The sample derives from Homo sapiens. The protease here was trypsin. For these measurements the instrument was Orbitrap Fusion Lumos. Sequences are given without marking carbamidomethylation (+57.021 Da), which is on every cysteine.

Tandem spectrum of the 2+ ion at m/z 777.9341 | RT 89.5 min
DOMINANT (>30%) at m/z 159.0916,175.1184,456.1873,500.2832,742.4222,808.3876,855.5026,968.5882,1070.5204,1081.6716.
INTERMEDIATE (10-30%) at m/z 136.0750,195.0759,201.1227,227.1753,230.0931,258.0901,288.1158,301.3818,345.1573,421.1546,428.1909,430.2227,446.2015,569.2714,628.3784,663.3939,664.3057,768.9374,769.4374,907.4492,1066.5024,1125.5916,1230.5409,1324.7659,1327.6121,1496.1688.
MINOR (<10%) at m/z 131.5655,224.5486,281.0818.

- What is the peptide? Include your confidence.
  ETGWLLLNKPLDR
Conf.: very high, 99%

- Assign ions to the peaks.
  y1 (175.12), y4 (500.28), y5 (628.38), y6 (742.42), y7 (855.50), y8 (968.59), y9 (1081.67), y11 (1324.77), b3 (288.12), b4-H2O (456.19), b5-H2O (569.27), precursor-H2O++ (768.94), int. LL (227.18), int. TGW (345.16), W immonium (159.09), precursor-H2O++ M+1 (769.44)
Another precursor seems to contribute: EVPCYVFDEELR (2+, m/z 778.36): y6 (808.39), y7 (907.45), y8 (1070.52), y9 (1230.54)